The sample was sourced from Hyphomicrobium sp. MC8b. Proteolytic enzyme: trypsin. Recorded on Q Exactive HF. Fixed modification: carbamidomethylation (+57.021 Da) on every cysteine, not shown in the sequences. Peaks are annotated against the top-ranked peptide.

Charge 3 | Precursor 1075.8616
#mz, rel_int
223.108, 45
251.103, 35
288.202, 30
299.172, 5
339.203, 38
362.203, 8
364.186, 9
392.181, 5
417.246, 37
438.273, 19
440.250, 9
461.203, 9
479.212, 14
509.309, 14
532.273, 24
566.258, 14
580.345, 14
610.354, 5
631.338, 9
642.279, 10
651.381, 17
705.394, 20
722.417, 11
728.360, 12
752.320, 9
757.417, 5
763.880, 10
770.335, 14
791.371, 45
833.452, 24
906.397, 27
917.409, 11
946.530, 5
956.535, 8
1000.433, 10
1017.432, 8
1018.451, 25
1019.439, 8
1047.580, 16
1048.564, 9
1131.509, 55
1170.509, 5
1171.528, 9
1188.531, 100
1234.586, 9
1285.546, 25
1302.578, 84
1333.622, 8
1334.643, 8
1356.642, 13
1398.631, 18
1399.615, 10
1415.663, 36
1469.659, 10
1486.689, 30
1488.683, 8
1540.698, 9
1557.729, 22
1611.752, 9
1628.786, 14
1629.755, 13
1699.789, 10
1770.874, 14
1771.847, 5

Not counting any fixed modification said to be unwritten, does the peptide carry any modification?
No, none to report.

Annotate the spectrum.
y2 at 288.202, y3 at 417.246, y4 at 532.273, y5 at 631.338, y6 at 791.371, y7 at 906.397, y9 at 1131.509, y9^2 at 566.258, y10 at 1188.531, y11 at 1302.578, y12 at 1415.663, y13 at 1486.689, y14 at 1557.729, y15 at 1628.786, y16 at 1699.789, b2 at 251.103, b3 at 364.186, b4 at 479.212, b5 at 642.279, b7 at 770.335, b8 at 917.409, b9 at 1018.451, b12 at 1356.642, y8-NH3 at 1017.432, y10-H2O at 1170.509, y11-NH3 at 1285.546, y12-NH3 at 1398.631, y13-NH3 at 1469.659, y14-NH3 at 1540.698, y15-NH3 at 1611.752, b4-H2O at 461.203, b7-H2O at 752.320, b9-H2O at 1000.433, a2 at 223.108, int. QVA at 299.172, int. PIQ at 339.203, int. YLD at 392.181, int. PIQV at 438.273, int. TPIQ at 440.250, int. PIQVA at 509.309, int. PIQVAA at 580.345

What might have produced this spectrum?
SYLDYGAFTPIQVAAAAALNGPQDCVDEIR
Assignment confidence: 90%

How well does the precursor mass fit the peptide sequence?
Theoretical m/z = 1075.8556, thus error = +5.6 ppm.

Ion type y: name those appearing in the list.
y2, y3, y4, y5, y6, y7, y9, y10, y11, y12, y13, y14, y15 and y16.

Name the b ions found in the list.
b2, b3, b4, b5, b7, b8, b9 and b12.